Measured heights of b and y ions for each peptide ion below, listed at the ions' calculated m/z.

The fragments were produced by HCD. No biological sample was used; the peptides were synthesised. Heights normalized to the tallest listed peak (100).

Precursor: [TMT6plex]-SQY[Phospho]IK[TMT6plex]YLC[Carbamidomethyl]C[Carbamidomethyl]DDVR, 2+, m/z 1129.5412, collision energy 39
274.187, 100 [y2]
175.119, 22 [y1]
389.214, 18 [y3]
445.261, 9 [b2]
317.202, 8 [b1]
688.290, 6 [b3]
824.303, 5 [y6]
801.375, 4 [b4]
937.387, 4 [y7]
1100.450, 4 [y8]
992.951, 3 [b11(2+)]
1158.632, 3 [b5]
469.197, 2 [y7(2+)]
504.241, 2 [y4]
664.272, 2 [y5]
1042.485, 2 [b12(2+)]
1457.708, 2 [y9]
661.352, 1 [b6(2+)]
717.894, 1 [b7(2+)]
729.358, 1 [y9(2+)]
935.438, 1 [b10(2+)]
1321.696, 1 [b6]

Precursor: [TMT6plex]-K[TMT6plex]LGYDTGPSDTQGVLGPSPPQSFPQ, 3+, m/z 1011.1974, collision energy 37
244.129, 100 [y2]
889.970, 34 [b13(2+)]
746.906, 28 [b10(2+)]
147.076, 24 [y1]
518.316, 19 [b5(2+)]
939.504, 17 [b14(2+)]
1035.624, 15 [b5]
800.394, 14 [y7]
861.459, 13 [b12(2+)]
587.428, 12 [b1]
797.430, 9 [b11(2+)]
391.198, 7 [y3]
597.350, 6 [b7(2+)]
700.512, 6 [b2]
996.046, 5 [b15(2+)]
689.393, 4 [b9(2+)]
1024.557, 4 [b16(2+)]
1136.672, 4 [b6]
1492.805, 4 [b10]
568.839, 3 [b6(2+)]
757.534, 3 [b3]
920.597, 3 [b4]
1193.693, 3 [b7]

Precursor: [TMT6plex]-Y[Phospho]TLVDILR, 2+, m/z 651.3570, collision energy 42
175.119, 100 [y1]
401.287, 91 [y3]
901.427, 91 [b5]
687.332, 40 [b3]
473.200, 20 [b1]
574.248, 20 [b2]
786.400, 16 [b4]
288.203, 12 [y2]
516.314, 11 [y4]
829.514, 8 [y7]
1014.511, 8 [b6]
615.382, 6 [y5]
728.466, 6 [y6]
1127.595, 6 [b7]

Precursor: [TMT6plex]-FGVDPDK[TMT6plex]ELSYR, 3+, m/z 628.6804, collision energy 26
618.843, 100 [y8(2+)]
648.355, 46 [b4]
512.803, 13 [y6(2+)]
673.871, 4 [b8(2+)]
860.435, 4 [b6]
175.119, 2 [y1]
538.298, 2 [y4]
730.414, 2 [b9(2+)]
754.401, 2 [y11(2+)]
773.930, 2 [b10(2+)]
855.461, 2 [b11(2+)]
377.239, 1 [b1]

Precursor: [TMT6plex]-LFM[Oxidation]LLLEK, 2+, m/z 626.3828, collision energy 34
750.442, 100 [b4]
863.526, 70 [b5]
637.358, 62 [b3]
147.113, 50 [y1]
276.155, 42 [y2]
389.239, 30 [y3]
343.254, 29 [b1]
490.323, 28 [b2]
976.610, 23 [b6]
1105.653, 12 [b7]
502.324, 7 [y4]
615.408, 2 [y5]

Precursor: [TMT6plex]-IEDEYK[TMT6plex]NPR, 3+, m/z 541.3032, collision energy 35
518.293, 100 [y6(2+)]
587.324, 81 [b3]
675.869, 55 [b7(2+)]
175.119, 53 [y1]
618.847, 37 [b6(2+)]
716.366, 34 [b4]
724.395, 32 [b8(2+)]
453.772, 31 [y5(2+)]
272.172, 29 [y2]
640.328, 24 [y8(2+)]
472.297, 16 [b2]
343.254, 15 [b1]
575.806, 14 [y7(2+)]
879.430, 12 [b5]
386.215, 6 [y3]
1150.605, 5 [y7]
372.240, 3 [y4(2+)]

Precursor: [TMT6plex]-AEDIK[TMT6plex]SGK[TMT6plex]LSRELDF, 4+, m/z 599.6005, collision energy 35
617.708, 100 [y12(3+)]
545.277, 77 [b3]
166.086, 15 [y1]
544.010, 13 [b9(3+)]
506.315, 11 [b8(3+)]
699.065, 11 [y14(3+)]
573.020, 10 [b10(3+)]
281.113, 8 [y2]
508.313, 8 [b5(2+)]
301.207, 6 [b1]
430.250, 6 [b2]
580.014, 5 [y11(3+)]
580.340, 5 [b7(2+)]
656.051, 5 [y13(3+)]
668.068, 5 [b12(3+)]
551.829, 3 [b6(2+)]
690.888, 3 [y10(2+)]
647.372, 2 [y9(2+)]

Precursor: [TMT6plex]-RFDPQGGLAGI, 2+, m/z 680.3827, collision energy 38
648.367, 100 [b3]
494.264, 52 [b7(2+)]
550.806, 45 [b8(2+)]
586.325, 28 [b9(2+)]
189.123, 19 [y2]
614.835, 14 [b10(2+)]
987.521, 13 [b7]
132.102, 12 [y1]
615.346, 12 [y7]
712.399, 12 [y8]
386.271, 8 [b1]
437.243, 8 [b5(2+)]
465.753, 8 [b6(2+)]
260.160, 7 [y3]
1100.605, 5 [b8]
873.478, 3 [b5]
930.500, 3 [b6]
1171.642, 3 [b9]
533.340, 2 [b2]
1228.664, 2 [b10]
487.287, 1 [y6]

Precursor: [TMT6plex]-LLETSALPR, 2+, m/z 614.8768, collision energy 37
844.498, 100 [b6]
773.461, 72 [b5]
343.254, 65 [b1]
886.499, 63 [y8]
644.373, 49 [y6]
272.172, 46 [y2]
585.381, 39 [b3]
957.582, 38 [b7]
175.119, 33 [y1]
456.338, 26 [b2]
686.429, 21 [b4]
543.325, 13 [y5]
385.256, 8 [y3]

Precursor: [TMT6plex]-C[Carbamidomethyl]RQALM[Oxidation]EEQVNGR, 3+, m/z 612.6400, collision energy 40
175.119, 100 [y1]
831.396, 56 [y7]
702.353, 50 [y6]
573.310, 47 [y5]
346.183, 31 [y3]
546.302, 31 [b2]
273.655, 28 [b2(2+)]
445.252, 28 [y4]
373.202, 25 [b4(2+)]
429.745, 25 [b5(2+)]
232.140, 22 [y2]
337.684, 22 [b3(2+)]
632.305, 22 [b8(2+)]
696.334, 22 [b9(2+)]
567.784, 19 [b7(2+)]
745.398, 12 [b4]

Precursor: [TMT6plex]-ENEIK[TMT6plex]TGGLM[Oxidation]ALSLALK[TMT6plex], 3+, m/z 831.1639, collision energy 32
376.276, 100 [y1]
760.513, 84 [y5]
866.489, 69 [b12(2+)]
700.911, 63 [b9(2+)]
560.397, 62 [y3]
489.360, 56 [y2]
774.429, 51 [b10(2+)]
910.005, 40 [b13(2+)]
673.481, 39 [y4]
873.597, 32 [y6]
359.213, 25 [b1]
944.634, 24 [y7]
587.348, 22 [b6(2+)]
644.369, 22 [b8(2+)]
966.547, 22 [b14(2+)]
1002.066, 20 [b15(2+)]
536.824, 19 [b5(2+)]
615.858, 17 [b7(2+)]
1067.140, 16 [y16(2+)]
602.298, 15 [b3]
945.597, 12 [y14(2+)]
1058.608, 11 [b16(2+)]
715.382, 7 [b4]
889.055, 7 [y13(2+)]
1072.640, 7 [b5]
1091.670, 7 [y8]

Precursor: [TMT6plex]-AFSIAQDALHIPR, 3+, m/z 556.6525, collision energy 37
535.308, 100 [b3]
648.392, 92 [b4]
522.315, 74 [y4]
272.172, 61 [y2]
719.429, 51 [b5]
261.661, 44 [y4(2+)]
821.463, 40 [y7]
385.256, 37 [y3]
706.436, 35 [y6]
635.399, 32 [y5]
448.276, 22 [b2]
962.514, 22 [b7]
949.521, 18 [y8]
1033.552, 17 [b8]
175.119, 16 [y1]
1020.559, 13 [y9]
301.207, 10 [b1]
1146.636, 10 [b9]
318.203, 8 [y5(2+)]
353.722, 7 [y6(2+)]
847.488, 6 [b6]
411.235, 4 [y7(2+)]
642.351, 4 [b10(2+)]
510.783, 3 [y9(2+)]
475.264, 2 [y8(2+)]

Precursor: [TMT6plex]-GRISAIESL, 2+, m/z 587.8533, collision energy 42
478.790, 100 [b7(2+)]
219.134, 63 [y2]
357.727, 60 [b5(2+)]
132.102, 57 [y1]
414.269, 40 [b6(2+)]
522.306, 34 [b8(2+)]
714.446, 34 [b5]
322.208, 26 [b4(2+)]
827.530, 16 [b6]
956.573, 13 [b7]
443.293, 10 [b2]
643.409, 10 [b4]
287.192, 4 [b1]
348.177, 2 [y3]
888.515, 2 [y8]
1043.605, 2 [b8]

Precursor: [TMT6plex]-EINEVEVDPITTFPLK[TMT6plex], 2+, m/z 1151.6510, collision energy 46
359.213, 100 [b1]
715.382, 53 [b4]
376.276, 46 [y1]
586.340, 29 [b3]
586.413, 29 [y3]
472.297, 28 [b2]
814.451, 17 [b5]
943.493, 15 [b6]
489.360, 7 [y2]
1157.589, 7 [b8]
733.481, 6 [y4]
1042.562, 2 [b7]
834.529, 1 [y5]